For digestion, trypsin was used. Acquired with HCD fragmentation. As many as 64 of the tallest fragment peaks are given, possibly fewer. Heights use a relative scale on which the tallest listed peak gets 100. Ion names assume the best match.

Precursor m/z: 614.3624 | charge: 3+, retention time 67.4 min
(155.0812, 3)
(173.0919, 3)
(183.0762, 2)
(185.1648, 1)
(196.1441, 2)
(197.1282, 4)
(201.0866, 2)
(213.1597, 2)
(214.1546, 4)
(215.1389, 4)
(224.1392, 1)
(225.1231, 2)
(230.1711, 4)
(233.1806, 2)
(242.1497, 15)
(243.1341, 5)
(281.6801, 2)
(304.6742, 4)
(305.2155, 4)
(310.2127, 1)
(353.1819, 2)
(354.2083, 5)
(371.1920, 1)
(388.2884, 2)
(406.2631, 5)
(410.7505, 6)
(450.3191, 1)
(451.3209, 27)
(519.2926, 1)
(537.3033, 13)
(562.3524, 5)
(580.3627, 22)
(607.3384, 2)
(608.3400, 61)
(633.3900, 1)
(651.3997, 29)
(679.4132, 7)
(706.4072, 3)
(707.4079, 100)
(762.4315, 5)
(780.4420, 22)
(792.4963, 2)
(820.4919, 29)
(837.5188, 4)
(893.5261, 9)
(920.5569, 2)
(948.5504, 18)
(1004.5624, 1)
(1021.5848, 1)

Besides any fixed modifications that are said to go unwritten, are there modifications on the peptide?
Yes. What should be reported: a TMTpro tag on the N-terminus and a TMTpro tag on K11.

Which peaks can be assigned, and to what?
b4 (707.4079), b3 (608.3400), b5 (820.4919), y3 (651.3997), y1 (451.3209), y2 (580.3627), y4 (780.4420), b6 (948.5504), internal LQ (242.1497), b2 (537.3033), y5 (893.5261), a4 (679.4132), y4-H2O (762.4315), internal IE (243.1341), b1 (406.2631), y2-H2O (562.3524), cleaved tag (305.2155), internal IE-CO (215.1389), internal LQ-CO (214.1546), internal EA-CO (173.0919), a6 (920.5569), internal IE-H2O (225.1231), internal EA (201.0866), internal EA-H2O (183.0762), a5 (792.4963), y2-H2O^2 (281.6801), internal QIE-H2O (353.1819), internal VL (213.1597), internal QIE (371.1920), y6-NH3 (1004.5624), b2-H2O (519.2926), y6 (1021.5848), y3-H2O (633.3900), internal VL-CO (185.1648)

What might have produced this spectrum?
1. [+304.2071]-TMAVLQIEAEK[+304.2071] - 99%

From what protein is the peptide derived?
NADH dehydrogenase [ubiquinone] 1 beta subcomplex subunit 5, mitochondrial (NDUFB5, O43674), residues 136 to 146.